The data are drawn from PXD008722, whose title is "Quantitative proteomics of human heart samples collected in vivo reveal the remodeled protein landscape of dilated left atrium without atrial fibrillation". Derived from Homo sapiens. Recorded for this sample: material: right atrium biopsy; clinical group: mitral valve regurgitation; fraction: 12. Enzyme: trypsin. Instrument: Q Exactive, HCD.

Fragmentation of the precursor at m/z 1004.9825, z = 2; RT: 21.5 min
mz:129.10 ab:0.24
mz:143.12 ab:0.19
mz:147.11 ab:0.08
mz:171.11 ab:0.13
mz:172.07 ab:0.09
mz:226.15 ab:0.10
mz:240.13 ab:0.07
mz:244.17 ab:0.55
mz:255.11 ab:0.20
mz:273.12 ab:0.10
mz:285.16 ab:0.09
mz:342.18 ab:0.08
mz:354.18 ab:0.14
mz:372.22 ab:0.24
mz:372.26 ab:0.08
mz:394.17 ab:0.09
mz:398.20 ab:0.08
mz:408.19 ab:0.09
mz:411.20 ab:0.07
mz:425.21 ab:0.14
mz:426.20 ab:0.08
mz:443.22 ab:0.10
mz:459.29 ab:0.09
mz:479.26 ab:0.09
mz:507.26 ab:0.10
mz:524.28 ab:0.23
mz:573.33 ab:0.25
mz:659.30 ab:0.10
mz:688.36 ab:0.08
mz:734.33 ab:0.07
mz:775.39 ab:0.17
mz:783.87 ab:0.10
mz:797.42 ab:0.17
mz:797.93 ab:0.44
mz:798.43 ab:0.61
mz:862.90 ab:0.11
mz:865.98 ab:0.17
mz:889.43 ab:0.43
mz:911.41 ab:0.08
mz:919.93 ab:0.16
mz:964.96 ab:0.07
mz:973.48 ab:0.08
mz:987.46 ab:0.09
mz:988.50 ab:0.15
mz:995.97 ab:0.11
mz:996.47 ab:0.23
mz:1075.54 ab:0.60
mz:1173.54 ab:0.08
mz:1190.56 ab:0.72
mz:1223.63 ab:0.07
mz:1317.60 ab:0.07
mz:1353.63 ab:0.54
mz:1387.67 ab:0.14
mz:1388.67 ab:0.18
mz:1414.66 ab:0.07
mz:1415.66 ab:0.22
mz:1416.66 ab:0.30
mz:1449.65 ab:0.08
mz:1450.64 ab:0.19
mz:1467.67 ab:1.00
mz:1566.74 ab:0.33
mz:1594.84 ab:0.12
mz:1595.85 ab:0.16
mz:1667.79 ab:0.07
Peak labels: 1467.67 = y13 | 1190.56 = y11 | 1075.54 = y10 | 244.17 = y2 | 1353.63 = y12 | 889.43 = y8 | 1566.74 = y14 | 573.33 = y5 | 129.10 = y1-H2O | 996.47 = prec-NH3^2+ | 524.28 = b6-H2O | 255.11 = internal-NGT-H2O | 143.12 = a2 | 1450.64 = y13-NH3 | 775.39 = y7 | 919.93 = y17^2+ | 988.50 = y9 | 425.21 = b5-H2O | 171.11 = b2 | 862.90 = y16^2+ | 995.97 = prec-H2O^2+ | 783.87 = y14^2+ | 226.15 = y2-H2O | 273.12 = internal-NGT | 443.22 = b5 | 285.16 = b3 | 172.07 = internal-NG | 459.29 = y4 | 911.41 = y17-NH3^2+ | 342.18 = b4 | 147.11 = y1 | 372.26 = y3 | 426.20 = b5-NH3 | 688.36 = y6 | 1173.54 = y11-NH3 | 1449.65 = y13-H2O | 1667.79 = y15
ID: GINGTVNYDSVNSDNSKPK - 99%
Calculated monoisotopic mass: 2007.9498 Da
Precursor error: +0.3 ppm
Intensity explained: 66%
Cleavages seen: 17 of 18
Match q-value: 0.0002
Protein match: Leiomodin-2 (LMOD2, Q6P5Q4)
Organism: Homo sapiens